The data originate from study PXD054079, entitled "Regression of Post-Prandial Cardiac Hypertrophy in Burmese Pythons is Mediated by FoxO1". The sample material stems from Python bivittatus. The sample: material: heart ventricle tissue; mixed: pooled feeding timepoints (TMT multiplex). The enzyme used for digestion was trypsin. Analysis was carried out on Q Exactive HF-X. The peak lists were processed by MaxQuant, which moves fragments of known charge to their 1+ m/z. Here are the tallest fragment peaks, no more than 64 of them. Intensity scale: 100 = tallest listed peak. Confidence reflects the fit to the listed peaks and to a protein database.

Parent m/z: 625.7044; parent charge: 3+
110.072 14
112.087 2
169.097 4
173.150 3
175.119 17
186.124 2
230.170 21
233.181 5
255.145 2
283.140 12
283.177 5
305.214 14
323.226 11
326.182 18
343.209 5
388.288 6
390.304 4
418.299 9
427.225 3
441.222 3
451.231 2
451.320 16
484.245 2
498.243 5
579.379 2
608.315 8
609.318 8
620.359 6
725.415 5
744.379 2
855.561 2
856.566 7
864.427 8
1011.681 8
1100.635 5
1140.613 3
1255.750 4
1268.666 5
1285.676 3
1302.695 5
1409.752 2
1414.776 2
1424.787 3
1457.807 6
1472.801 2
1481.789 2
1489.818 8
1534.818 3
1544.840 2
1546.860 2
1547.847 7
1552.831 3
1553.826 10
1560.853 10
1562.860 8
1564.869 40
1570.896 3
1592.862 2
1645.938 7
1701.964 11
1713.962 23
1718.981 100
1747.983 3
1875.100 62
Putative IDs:
1. (tmtpro)-ISDEDK(tmtpro)QK(tmtpro), probability 90%
PTMs: a TMTpro tag on the N-terminus, a TMTpro tag on K6 and a TMTpro tag on K8
Formula: C63[13C]21H142N14[15N]6O26
Theoretical neutral mass: 1874.0931 Da
Error: -0.9 ppm
Intensity explained: 24%
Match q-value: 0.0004
Protein match: Heat shock cognate 71 kDa protein (LOC103051671, A0A9F2WDN5)
Organism: Python bivittatus
Order taken from the database: S2-D3, E4-D5
Peak identities:
305.214,intact tag
390.304,a1
418.299,b1
451.320,y1
579.379,y2
620.359,b3
864.427,b5
1011.681,y3
1255.750,y5
1424.787,b7
1457.807,y7
1875.100,p